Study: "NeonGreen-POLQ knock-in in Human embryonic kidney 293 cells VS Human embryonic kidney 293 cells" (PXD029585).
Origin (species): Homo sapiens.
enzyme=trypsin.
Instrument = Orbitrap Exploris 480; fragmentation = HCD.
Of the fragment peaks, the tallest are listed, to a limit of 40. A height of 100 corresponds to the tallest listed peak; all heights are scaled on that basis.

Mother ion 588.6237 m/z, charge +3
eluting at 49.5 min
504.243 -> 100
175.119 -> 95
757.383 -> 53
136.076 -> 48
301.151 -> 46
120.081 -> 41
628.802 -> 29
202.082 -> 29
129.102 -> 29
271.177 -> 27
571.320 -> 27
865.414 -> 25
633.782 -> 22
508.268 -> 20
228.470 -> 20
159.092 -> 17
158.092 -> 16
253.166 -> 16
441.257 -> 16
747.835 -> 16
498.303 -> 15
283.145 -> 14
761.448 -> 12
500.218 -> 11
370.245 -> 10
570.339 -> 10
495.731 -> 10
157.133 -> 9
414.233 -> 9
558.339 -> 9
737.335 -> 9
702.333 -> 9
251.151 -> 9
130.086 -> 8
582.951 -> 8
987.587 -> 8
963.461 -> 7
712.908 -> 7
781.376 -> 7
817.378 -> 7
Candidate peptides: {"LRLDGSDNRNDFWR": "secure"}
PTMs: none
Formula: C75H114N26O24
Intensity explained: 56%
Protein: Sex comb on midleg-like protein 2 (SCML2, Q9UQR0)
Protein positions: 95-108
Neutral mass: 1762.849 Da
Residues whose order the peaks leave open: L1-R2, L3-D4, G5-D7, N8-R9, N10-D11
Marked peaks: 175.119 y1, 508.268 y3, 737.335 y5, 504.243 y7++, 633.782 y10++, 747.835 y12++, 498.303 b4, 757.383 b7, 628.802 b11++, 702.333 b12++, 158.092 y1-NH3, 495.731 y7-NH3++, 817.378 y13-NH3++, 253.166 b2-NH3, 582.951 parent-NH3+++, 500.218 DNRN internal, 120.081 immonium F, 159.092 immonium W